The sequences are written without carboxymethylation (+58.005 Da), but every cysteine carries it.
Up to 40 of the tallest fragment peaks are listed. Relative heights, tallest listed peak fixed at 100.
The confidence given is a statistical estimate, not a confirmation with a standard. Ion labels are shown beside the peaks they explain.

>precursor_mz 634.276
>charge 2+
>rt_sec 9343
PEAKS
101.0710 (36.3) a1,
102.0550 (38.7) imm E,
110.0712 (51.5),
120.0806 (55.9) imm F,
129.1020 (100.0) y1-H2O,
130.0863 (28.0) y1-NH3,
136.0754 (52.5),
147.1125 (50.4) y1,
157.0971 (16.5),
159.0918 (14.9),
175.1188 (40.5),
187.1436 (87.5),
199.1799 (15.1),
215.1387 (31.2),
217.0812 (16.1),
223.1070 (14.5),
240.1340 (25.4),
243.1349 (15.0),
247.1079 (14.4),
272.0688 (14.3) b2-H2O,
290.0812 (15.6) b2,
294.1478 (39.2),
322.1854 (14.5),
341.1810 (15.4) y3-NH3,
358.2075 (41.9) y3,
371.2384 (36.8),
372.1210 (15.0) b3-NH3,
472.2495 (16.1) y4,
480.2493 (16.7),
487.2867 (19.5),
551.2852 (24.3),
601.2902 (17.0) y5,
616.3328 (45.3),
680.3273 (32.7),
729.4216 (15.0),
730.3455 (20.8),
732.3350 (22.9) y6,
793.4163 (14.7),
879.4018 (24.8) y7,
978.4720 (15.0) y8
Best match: QCVFMENPNK, 99%
Molecular formula: C53H82N14O18S2; Calculated mass: 1266.5373 Da; From protein: C2 domain-containing protein 5 (C2CD5, A0A5F4VT06); Position in protein: 1061-1070; Measured neutral mass: 1266.537 Da; Order not shown by the fragments: Q1-C2, P8-N9

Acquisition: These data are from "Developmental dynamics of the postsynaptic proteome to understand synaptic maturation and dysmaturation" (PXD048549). The study's record names Callithrix jacchus and Mus musculus. Postsynaptic density purified by differential and sucrose gradient centrifugation; reduction, carboxymethylation, desalting, trypsin digestion; nano-LC C18 250 min gradient on Q Exactive HF-X, positive mode, top-10 data-dependent acquisition, label-free quantification. Sample details: health: normal; time: adult; extract: postsynaptic density fraction. Enzyme: trypsin. Which instrument and fragmentation? Q Exactive HF-X and HCD.